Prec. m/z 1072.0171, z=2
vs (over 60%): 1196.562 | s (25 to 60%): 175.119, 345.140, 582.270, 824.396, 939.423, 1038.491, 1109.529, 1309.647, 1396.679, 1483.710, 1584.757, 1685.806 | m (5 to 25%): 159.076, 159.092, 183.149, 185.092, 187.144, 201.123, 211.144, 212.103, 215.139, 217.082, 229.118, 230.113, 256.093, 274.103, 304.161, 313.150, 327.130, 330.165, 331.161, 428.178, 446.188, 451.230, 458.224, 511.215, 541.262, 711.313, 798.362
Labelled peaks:
175.12 → y1
304.16 → y2
451.23 → y3
582.27 → y4
711.31 → y5
824.40 → y6
939.42 → y7
1038.49 → y8
1109.53 → y9
1196.56 → y10
1309.65 → y11
1396.68 → y12
1483.71 → y13
1584.76 → y14
1685.81 → y15
229.12 → b2
330.17 → b3
458.22 → b5
541.26 → b6-H2O
201.12 → a2
159.08 → int TG
212.10 → int TGA-H2O
217.08 → int DT
230.11 → int TGA
256.09 → int DTG-H2O
274.10 → int DTG
331.16 → int TGAT
345.14 → int DTGA
Match: IDTGATTSSISAVDIEMFER
Confidence in the match: high
Molecular formula: C90H147N23O35S; Precursor mass error: +2.1 ppm; Explained intensity: 83%; Cleavages seen: 17 of 19; Species: Aliivibrio salmonicida; Stretches of unproven order: I1-D2, G4-A5

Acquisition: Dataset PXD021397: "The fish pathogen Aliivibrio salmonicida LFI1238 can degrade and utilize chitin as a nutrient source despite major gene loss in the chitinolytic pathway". Origin (species): Aliivibrio salmonicida LFI1238. Sample details: strain: LFI1238; medium: minimal medium with 1% beta-chitin as sole carbon source; time: mid-exponential phase. Enzyme used for proteolysis: trypsin. Data were collected with HCD fragmentation on Q Exactive.